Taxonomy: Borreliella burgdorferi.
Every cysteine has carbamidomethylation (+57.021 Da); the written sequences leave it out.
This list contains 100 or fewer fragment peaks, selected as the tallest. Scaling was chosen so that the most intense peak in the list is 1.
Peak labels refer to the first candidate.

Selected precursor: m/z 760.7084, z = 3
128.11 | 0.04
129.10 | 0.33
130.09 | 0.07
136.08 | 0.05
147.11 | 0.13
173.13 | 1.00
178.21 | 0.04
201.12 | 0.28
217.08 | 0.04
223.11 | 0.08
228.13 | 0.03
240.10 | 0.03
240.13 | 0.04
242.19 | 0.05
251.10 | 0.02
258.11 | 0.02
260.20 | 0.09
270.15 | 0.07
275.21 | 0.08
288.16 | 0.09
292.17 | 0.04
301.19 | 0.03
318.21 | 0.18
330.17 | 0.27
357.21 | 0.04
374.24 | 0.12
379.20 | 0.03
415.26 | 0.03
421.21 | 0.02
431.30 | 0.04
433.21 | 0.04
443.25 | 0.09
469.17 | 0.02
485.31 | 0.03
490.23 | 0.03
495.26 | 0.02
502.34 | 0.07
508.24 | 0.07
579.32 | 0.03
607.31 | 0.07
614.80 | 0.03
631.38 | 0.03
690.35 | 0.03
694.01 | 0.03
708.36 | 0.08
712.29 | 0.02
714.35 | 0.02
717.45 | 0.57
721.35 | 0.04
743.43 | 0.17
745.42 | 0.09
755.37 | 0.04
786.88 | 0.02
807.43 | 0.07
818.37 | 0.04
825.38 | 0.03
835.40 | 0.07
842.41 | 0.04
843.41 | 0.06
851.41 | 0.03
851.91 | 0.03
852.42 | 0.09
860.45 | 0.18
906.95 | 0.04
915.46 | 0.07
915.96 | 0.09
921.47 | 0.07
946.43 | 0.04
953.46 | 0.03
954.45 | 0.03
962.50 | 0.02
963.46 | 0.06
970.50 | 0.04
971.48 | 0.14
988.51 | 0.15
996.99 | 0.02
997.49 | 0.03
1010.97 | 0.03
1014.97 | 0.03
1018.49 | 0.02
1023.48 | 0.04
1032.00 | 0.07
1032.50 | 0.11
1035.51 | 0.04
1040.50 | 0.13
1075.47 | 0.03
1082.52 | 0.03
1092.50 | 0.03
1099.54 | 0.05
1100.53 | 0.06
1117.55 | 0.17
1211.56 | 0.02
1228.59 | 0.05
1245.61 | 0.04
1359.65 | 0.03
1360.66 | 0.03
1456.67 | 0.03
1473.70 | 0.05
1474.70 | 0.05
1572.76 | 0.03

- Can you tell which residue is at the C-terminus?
  The residue is lysine (K).

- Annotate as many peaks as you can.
  y(1) +K at 147.11, y(2) +L at 260.20, y(3) +N at 374.24, y(4) +K at 502.34, y(5) +E at 631.38, y(6) +N at 745.42, y(7) +N(deam) at 860.45, y(8) +Q at 988.51, y(9) +E at 1117.55, y(10) +Q at 1245.61, y(11) +N at 1359.65, y(12) +N at 1473.70, y(13) +V at 1572.76, y(13)(2+) at 786.88, y(14)(2+) +E at 851.41, y(15)(2+) +K at 915.46, y(16)(2+) +Y at 996.99, y(17)(2+) +S at 1040.50, y(17)(3+) at 694.01, b(2) +SI at 201.12, b(3) +S at 288.16, b(5) +YK at 579.32, b(6) +E at 708.36, b(7) +V at 807.43, b(8) +N at 921.47, b(9) +N at 1035.51, b(14)(2+) at 825.38, b(17)(2+) +EKN at 1010.97, y(1)-18 at 129.10, y(1)-17 at 130.09, y(2)-18 at 242.19, y(3)-17 at 357.21, y(4)-17 at 485.31, y(8)-18 at 970.50, y(8)-17 at 971.48, y(9)-18 at 1099.54, y(9)-17 at 1100.53, y(10)-17 at 1228.59, y(10)-17(2+) at 614.80, y(12)-17 at 1456.67, y(15)-17(2+) at 906.95, y(17)-17(2+) at 1032.00, b(3)-18 at 270.15, b(4)-18 at 433.21, b(6)-18 at 690.35, b(9)-17 at 1018.49, a(2) at 173.13, int(SY-28) at 223.11, int(NL) at 228.13, int(QE-18) at 240.10, int(SY) at 251.10, int(QE) at 258.11, int(YK) at 292.17, int(SYK) at 379.20, int(YKE) at 421.21, int(SYKE) at 508.24, immonium Y at 136.08, y(14)(2+) M+1 at 851.91, y(15)(2+) M+1 at 915.96, y(16)(2+) M+1 at 997.49, y(17)-17(2+) M+1 at 1032.50, y(11) M+1 at 1360.66, y(12) M+1 at 1474.70

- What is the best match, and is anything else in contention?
  SISYKEVNNQEQN(deam)NEKNLK
Probability correct: 90%
Also possible: SISYKEVNNQEQNN(deam)EKNLK, 5%